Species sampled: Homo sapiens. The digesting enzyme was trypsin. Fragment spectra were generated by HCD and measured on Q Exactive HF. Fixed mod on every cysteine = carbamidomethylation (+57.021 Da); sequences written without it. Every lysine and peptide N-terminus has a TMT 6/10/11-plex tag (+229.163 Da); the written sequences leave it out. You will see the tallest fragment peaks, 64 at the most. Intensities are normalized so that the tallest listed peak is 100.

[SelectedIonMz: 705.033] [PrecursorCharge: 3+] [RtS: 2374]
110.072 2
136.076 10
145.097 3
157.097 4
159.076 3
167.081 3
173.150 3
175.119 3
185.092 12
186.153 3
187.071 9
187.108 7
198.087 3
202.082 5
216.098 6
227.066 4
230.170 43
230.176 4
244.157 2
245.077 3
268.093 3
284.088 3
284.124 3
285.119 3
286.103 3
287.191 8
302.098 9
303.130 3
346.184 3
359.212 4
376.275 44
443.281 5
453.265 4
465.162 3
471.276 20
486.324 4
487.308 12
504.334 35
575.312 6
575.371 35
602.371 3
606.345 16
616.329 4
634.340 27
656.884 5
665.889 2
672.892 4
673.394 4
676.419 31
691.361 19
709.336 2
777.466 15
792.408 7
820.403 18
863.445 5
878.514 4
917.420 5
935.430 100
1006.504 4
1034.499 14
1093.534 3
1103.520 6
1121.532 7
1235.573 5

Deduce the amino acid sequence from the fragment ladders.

The precursor, m/z 705.033 with charge state 3+, has neutral mass 2112.077 Da.

y ladder from the C-terminus, baseline water + proton = 19.018:
y1 376.275: +357.257 = K(+229.16)
y2 504.334: +128.059 = Q
y3 575.371: +71.037 = A
y4 676.419: +101.048 = T
y5 777.466: +101.047 = T
y6 878.514: +101.048 = T
The last y ion falls 1234.57 short of MH+, which corresponds to residues not identified by this step

Beginning at a proton (1.007), read the b ions from the N-terminus:
b1 287.191: +286.184 = G with the terminal +229.16
b3 471.276: +184.085 = a gap that fits P + S (order open)
b4 634.340: +163.064 = Y
b5 691.361: +57.021 = G
b6 820.403: +129.042 = E
b7 935.430: +115.027 = D
b8 1034.499: +99.069 = V
b9 1121.532: +87.033 = S
b10 1235.573: +114.041 = N

These singly charged ions give only part of the sequence: G<184.085>YGEDVSNTTTAQK.

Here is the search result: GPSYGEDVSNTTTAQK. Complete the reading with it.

184.085 = PS (calculated 184.085)
Total: 2112.074 Da calculated, 2112.077 Da from the precursor.

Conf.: almost certain
Marked peaks: 376.275: y(1) +K, 504.334: y(2) +Q, 575.371: y(3) +A, 676.419: y(4) +T, 777.466: y(5) +T, 878.514: y(6) +T, 287.191: b(1) +G, 471.276: b(3) +PS, 634.340: b(4) +Y, 691.361: b(5) +G, 820.403: b(6) +E, 935.430: b(7) +D, 1034.499: b(8) +V, 1121.532: b(9) +S, 1235.573: b(10) +N, 486.324: y(2)-18, 487.308: y(2)-17, 244.157: y(2)-17(2+), 453.265: b(3)-18, 616.329: b(4)-18, 917.420: b(7)-18, 1103.520: b(9)-18, 443.281: a(3), 606.345: a(4), 792.408: a(6), 1006.504: a(8), 1093.534: a(9), 157.097: internal PS-28, 159.076: internal GE-28, 167.081: internal PS-18, 185.092: internal PS, 187.071: internal GE, 187.108: internal VS, 198.087: internal NT-18, 202.082: internal SN, 216.098: internal NT, 227.066: internal ED-18, 245.077: internal ED, 284.088: internal GED-18, 285.119: internal SNT-18, 302.098: internal GED, 303.130: internal SNT, 465.162: internal YGED, 136.076: imm. Y, 230.170: intact tag